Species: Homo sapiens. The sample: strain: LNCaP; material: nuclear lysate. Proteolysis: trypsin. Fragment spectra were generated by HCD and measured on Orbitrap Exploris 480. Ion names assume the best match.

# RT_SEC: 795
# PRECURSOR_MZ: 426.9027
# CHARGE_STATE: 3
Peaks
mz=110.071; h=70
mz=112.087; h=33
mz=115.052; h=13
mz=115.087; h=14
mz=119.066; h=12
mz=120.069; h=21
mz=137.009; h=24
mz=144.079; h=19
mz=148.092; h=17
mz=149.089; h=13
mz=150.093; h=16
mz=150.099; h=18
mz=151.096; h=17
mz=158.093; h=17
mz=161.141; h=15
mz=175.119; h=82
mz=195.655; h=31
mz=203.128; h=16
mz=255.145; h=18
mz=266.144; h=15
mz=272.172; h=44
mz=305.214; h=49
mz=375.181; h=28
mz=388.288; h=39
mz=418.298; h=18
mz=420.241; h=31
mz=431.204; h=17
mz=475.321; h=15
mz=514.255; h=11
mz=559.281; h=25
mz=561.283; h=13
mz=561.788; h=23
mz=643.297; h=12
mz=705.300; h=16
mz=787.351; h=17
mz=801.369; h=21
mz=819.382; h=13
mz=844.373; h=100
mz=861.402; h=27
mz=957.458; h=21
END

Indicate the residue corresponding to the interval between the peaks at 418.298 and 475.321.
Here the gap is 57.023, a match for glycine (G) with its residue mass of 57.021.

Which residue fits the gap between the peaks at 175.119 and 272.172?
That is a gap of 97.053, so it matches proline (P) (residue mass 97.053).

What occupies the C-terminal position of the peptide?
R (arginine).

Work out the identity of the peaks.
{"y1": 175.119, "y2": 272.172, "y3": 375.181, "y4²⁺": 266.144, "y8": 861.402, "y8²⁺": 431.204, "b1": 418.298, "b2": 475.321, "y1-NH3": 158.093, "y2-NH3": 255.145, "y4-NH3": 514.255, "y5-NH3": 643.297, "y7-NH3": 787.351, "y8-NH3": 844.373, "imm. R-NH3": 112.087, "tag ion": 305.214}

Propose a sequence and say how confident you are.
(tmtpro)-IGGSERCPR
Conf.: firm, 99%

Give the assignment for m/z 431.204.
That peak, m/z 431.204, is y8²⁺: the last 8 residues (GGSERCPR), charge 2+.

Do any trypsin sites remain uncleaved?
1 missed, following R6.

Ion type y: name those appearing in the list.
y1, y2, y3, y4 and y8.